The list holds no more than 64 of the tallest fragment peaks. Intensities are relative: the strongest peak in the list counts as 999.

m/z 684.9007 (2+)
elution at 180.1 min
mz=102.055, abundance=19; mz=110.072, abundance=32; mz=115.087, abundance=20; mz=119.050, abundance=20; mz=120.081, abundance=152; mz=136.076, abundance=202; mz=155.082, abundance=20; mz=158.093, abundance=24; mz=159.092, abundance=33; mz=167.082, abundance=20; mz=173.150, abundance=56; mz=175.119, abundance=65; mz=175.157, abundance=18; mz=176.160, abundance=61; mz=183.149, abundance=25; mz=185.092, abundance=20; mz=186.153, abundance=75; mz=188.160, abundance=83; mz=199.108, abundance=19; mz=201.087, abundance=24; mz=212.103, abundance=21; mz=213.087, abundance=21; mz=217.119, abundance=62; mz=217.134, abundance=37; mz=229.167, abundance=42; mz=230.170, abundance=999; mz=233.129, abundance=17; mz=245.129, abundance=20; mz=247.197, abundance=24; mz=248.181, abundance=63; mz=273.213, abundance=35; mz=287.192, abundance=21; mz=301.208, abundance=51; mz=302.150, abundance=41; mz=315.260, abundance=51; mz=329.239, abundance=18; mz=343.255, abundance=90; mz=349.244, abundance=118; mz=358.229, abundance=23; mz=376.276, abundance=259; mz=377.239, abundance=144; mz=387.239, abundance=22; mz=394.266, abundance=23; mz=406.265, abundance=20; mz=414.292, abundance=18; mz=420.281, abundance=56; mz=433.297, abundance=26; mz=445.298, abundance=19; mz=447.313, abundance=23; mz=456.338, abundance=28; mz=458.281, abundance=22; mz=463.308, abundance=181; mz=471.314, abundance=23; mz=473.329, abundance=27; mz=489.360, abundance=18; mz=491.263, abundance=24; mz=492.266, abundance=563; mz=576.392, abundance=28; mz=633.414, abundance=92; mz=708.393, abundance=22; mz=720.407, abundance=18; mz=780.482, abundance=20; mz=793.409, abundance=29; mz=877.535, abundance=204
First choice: (tmt)-FDPFGLSK(tmt)
Assignment confidence: uncertain
Competing matches: (tmt)-FDPFGISK(tmt) (uncertain)
I/L variants: identical fragment masses.
Neutral mass: 1367.787 Da
Fragment annotation (top candidate):
mz,ion
230.17,intact tag
492.27,b2
376.28,y1
877.54,y6
463.31,y2
120.08,F immonium
377.24,b1
349.24,a1
633.41,y4
302.15,internal PFG
793.41,b5
576.39,y3
780.48,y5
445.30,y2-H2O

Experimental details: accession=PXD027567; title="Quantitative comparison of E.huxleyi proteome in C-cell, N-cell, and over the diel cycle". Species of origin: Emiliania huxleyi. Peptides were generated by digestion with trypsin. Fragment spectra were generated by HCD and measured on Q Exactive HF.